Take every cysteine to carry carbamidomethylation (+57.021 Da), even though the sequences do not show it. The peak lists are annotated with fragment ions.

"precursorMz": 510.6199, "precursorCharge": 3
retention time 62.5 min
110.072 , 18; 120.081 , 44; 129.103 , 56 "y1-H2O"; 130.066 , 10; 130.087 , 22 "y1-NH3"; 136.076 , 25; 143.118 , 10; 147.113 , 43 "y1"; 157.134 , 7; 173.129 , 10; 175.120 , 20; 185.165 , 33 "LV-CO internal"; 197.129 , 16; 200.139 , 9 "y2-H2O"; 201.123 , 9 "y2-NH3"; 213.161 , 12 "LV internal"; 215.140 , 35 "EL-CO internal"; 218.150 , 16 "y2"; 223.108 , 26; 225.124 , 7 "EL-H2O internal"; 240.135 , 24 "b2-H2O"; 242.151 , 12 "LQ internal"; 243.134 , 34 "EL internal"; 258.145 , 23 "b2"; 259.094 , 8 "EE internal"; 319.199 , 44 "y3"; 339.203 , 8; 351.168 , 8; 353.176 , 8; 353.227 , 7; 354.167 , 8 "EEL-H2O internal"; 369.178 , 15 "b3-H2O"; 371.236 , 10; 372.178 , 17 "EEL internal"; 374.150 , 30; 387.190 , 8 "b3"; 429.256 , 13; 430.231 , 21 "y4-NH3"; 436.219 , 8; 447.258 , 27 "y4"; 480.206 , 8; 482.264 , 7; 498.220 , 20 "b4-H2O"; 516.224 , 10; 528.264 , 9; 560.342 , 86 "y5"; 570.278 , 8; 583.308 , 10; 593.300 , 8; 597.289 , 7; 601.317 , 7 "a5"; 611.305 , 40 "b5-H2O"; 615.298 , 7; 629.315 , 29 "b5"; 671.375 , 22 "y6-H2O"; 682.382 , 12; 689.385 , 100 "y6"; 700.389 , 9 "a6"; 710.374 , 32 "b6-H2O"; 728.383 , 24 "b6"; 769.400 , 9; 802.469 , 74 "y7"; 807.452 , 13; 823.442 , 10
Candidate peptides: {"EKEELVLELQTAK": "almost certain, 99%"}
Theoretical neutral mass: 1528.8348 Da; Mass error: +2.0 ppm; Bonds covered: 10 of 12; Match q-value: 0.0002; Protein match: Chromosome-associated kinesin KIF4A (KIF4A, O95239); Position in protein: 574-586

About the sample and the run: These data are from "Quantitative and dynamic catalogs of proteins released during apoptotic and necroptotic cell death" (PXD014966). Species sampled: Homo sapiens. Sample details: time: 7 h; method: label-free. Cleavage enzyme: trypsin. Fragmentation = HCD.